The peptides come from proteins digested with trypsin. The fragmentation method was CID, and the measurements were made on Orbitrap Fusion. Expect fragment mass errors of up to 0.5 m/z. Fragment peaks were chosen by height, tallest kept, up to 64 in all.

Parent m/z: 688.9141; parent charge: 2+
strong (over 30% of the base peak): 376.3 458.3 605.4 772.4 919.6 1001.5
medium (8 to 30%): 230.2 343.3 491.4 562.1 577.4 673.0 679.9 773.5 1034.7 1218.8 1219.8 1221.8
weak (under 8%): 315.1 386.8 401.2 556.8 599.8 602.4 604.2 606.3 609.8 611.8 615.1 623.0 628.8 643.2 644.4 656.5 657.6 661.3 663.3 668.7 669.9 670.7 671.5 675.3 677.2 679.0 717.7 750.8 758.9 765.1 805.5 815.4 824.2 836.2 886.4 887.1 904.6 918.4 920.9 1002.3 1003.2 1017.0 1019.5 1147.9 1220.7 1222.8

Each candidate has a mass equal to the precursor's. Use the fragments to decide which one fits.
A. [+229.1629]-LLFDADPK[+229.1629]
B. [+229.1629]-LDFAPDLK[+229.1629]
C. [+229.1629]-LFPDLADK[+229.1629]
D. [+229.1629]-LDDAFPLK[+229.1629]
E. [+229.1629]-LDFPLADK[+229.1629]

Answer: E
Matching the b and y ions to the spectrum gives 5 for A, 11 for B, 10 for C, 7 for D and 14 for E.

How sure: 99%
What each peak is:
ion	m/z
a(1)	315.1
b(1)	343.3
y(1)	376.3
y(5)^2+	386.8
b(2)	458.3
y(2)	491.4
y(3)	562.1
a(3)	577.4
b(3)	605.4
b(3) 13C	606.3
y(4)	675.3
prec-H2O^2+	679.9
y(5)	772.4
y(5) 13C	773.5
b(5)	815.4
b(6)	886.4
y(6)	919.6
b(7)	1001.5
b(7) 13C	1002.3
y(7)	1034.7